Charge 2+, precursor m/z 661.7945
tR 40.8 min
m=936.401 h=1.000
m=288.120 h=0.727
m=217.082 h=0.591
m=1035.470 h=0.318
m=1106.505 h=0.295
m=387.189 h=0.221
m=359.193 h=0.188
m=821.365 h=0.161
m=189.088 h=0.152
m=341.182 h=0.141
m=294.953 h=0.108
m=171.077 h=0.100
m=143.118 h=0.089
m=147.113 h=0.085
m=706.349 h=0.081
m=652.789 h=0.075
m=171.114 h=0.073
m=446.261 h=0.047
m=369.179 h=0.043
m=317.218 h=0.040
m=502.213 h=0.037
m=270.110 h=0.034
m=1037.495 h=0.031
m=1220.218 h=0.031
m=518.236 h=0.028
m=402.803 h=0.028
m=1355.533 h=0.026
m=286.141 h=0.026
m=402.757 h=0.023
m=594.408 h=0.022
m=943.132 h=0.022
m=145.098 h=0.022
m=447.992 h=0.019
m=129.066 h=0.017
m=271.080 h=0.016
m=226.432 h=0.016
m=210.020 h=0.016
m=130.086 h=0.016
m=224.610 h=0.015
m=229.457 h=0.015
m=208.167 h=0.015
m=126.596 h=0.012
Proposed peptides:
* TDAVDDMEEGLK, probability 99%
PTMs: none
Molecular formula: C53H87N13O24S
Calculated monoisotopic mass: 1321.5708 Da
Mass error: +2.8 ppm
Measured neutral mass: 1321.574 Da
Residues whose order the peaks leave open: T1-D2, M7-E8, G10-L11
Peak annotations: {"147.11": "y1", "317.22": "y3", "446.26": "y4", "706.35": "y6", "821.37": "y7", "936.40": "y8", "1035.47": "y9", "518.24": "y9²⁺", "1106.51": "y10", "217.08": "b2", "288.12": "b3", "387.19": "b4", "502.21": "b5", "130.09": "y1-NH3", "270.11": "b3-H2O", "369.18": "b4-H2O", "189.09": "a2", "359.19": "a4", "652.79": "precursor-H2O²⁺", "143.12": "AV-CO internal", "171.11": "AV internal", "286.14": "DAV internal"}

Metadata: Species sampled: Homo sapiens. Fragmentation: HCD.